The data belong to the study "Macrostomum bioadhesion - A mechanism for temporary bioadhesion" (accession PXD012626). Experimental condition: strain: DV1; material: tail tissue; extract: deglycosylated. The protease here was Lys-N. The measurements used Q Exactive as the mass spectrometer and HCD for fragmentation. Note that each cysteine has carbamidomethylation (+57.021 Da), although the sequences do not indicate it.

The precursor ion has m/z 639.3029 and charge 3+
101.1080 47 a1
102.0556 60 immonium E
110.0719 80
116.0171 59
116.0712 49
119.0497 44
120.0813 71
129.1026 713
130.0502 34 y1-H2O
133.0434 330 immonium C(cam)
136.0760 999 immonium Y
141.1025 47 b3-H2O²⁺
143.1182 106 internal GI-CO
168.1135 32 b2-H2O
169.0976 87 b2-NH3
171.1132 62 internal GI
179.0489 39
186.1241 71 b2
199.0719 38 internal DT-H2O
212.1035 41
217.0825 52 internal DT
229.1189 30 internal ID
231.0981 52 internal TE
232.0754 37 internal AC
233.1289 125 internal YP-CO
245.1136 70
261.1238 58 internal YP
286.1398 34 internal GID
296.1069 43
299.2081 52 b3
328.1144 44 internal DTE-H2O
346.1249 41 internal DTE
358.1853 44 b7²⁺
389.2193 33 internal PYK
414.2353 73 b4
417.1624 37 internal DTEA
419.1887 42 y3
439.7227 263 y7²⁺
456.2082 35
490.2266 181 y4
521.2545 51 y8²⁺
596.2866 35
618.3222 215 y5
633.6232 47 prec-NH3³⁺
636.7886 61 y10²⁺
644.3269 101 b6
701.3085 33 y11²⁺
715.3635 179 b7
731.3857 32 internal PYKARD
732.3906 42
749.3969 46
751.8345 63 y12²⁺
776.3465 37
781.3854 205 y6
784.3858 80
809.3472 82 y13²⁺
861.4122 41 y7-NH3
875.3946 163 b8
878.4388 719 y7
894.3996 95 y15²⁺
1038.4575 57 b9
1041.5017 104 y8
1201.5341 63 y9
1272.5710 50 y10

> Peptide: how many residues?
A total of 16 residues.

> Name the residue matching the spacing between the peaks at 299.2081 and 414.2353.
Delta = 115.0272; match: aspartate (D) (residue mass 115.0269).

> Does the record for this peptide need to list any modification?
No, there is none to report.

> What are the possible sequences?
- KGIDTEACYPYKARDE (high)